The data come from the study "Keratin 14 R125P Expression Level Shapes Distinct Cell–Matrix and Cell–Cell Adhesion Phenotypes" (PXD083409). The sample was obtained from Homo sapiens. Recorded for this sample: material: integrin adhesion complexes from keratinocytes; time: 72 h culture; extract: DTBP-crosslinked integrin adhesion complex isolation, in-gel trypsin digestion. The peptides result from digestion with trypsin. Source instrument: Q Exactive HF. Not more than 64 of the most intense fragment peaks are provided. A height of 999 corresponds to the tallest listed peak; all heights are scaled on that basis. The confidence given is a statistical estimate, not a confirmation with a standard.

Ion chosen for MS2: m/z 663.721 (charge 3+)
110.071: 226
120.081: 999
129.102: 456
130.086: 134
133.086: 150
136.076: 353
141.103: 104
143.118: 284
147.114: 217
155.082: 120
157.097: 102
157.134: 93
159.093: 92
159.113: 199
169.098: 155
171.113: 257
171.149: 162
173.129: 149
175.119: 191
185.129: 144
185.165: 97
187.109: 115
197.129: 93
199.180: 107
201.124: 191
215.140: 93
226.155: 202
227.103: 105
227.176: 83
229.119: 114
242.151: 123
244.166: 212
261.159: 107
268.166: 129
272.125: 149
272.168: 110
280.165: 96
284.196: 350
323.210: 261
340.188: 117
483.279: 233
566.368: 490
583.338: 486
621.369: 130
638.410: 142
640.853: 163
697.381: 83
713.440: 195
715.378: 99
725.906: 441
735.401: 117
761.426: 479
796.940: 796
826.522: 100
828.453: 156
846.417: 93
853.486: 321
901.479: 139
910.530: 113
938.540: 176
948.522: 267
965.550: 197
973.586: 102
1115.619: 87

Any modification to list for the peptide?
No modifications to list.

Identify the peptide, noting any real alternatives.
LGLLAAGLDSLPTEPLRPR, probability 0.99

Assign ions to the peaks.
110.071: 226 [?]
120.081: 999 [?]
129.102: 456 [?]
130.086: 134 [?]
133.086: 150 [?]
136.076: 353 [?]
141.103: 104 [?]
143.118: 284 [a2]
147.114: 217 [?]
155.082: 120 [?]
157.097: 102 [?]
157.134: 93 [?]
159.093: 92 [?]
159.113: 199 [?]
169.098: 155 [?]
171.113: 257 [b2]
171.149: 162 [?]
173.129: 149 [?]
175.119: 191 [y1]
185.129: 144 [?]
185.165: 97 [?]
187.109: 115 [?]
197.129: 93 [?]
199.180: 107 [?]
201.124: 191 [?]
215.140: 93 [?]
226.155: 202 [?]
227.103: 105 [?]
227.176: 83 [?]
229.119: 114 [?]
242.151: 123 [internal AGL]
244.166: 212 [?]
261.159: 107 [?]
268.166: 129 [?]
272.125: 149 [?]
272.168: 110 [y2]
280.165: 96 [?]
284.196: 350 [b3]
323.210: 261 [?]
340.188: 117 [internal EPL]
483.279: 233 [y8++]
566.368: 490 [?]
583.338: 486 [y10++]
621.369: 130 [?]
638.410: 142 [y5]
640.853: 163 [y11++]
697.381: 83 [?]
713.440: 195 [?]
715.378: 99 [?]
725.906: 441 [y13++]
735.401: 117 [?]
761.426: 479 [y14++]
796.940: 796 [y15++]
826.522: 100 [?]
828.453: 156 [?]
846.417: 93 [?]
853.486: 321 [y16++]
901.479: 139 [?]
910.530: 113 [?]
938.540: 176 [y18++]
948.522: 267 [y8-NH3]
965.550: 197 [y8]
973.586: 102 [?]
1115.619: 87 [?]

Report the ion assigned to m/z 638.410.
What appears at m/z 638.410 is y5, namely the last 5 residues (PLRPR), charge 1+.

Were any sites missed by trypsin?
No.

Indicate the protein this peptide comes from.
EMILIN-3 (EMILIN3, Q9NT22), residues 703 to 721.

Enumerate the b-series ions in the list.
b2 and b3.